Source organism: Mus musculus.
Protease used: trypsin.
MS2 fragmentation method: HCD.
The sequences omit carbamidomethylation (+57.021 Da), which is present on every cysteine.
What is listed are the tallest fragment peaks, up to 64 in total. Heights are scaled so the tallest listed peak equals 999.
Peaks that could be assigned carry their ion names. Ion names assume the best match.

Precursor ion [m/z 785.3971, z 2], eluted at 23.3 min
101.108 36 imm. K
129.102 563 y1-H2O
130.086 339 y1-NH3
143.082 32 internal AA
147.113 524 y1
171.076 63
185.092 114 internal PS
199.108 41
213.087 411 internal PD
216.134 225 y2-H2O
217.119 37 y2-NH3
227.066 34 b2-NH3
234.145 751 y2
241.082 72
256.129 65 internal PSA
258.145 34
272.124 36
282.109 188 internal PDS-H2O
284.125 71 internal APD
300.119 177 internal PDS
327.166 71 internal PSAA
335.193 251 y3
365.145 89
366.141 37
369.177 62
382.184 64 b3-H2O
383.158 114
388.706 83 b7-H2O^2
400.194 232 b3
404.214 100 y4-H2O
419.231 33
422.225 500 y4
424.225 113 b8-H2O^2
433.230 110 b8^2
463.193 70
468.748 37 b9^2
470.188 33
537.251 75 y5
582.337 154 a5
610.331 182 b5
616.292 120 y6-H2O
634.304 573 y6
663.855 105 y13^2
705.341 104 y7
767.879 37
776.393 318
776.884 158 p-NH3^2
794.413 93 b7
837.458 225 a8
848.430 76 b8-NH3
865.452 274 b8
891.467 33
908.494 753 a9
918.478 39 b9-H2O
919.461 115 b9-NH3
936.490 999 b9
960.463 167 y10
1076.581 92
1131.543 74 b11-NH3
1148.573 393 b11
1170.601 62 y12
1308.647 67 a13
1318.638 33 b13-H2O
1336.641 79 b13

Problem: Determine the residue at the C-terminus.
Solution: K, lysine.

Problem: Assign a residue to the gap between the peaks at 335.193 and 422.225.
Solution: Difference 87.032, in line with serine (S) (residue mass 87.032).

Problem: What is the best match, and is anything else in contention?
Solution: {"QDRPLPSAAPDSTSK": "near certain"}

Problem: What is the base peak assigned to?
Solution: The peak at m/z 936.490 is the ion b9, which here means the first 9 residues (QDRPLPSAA), charge 1+.

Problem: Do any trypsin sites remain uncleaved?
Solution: Zero.

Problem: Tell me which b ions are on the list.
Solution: b3, b5, b7, b8, b9, b11 and b13.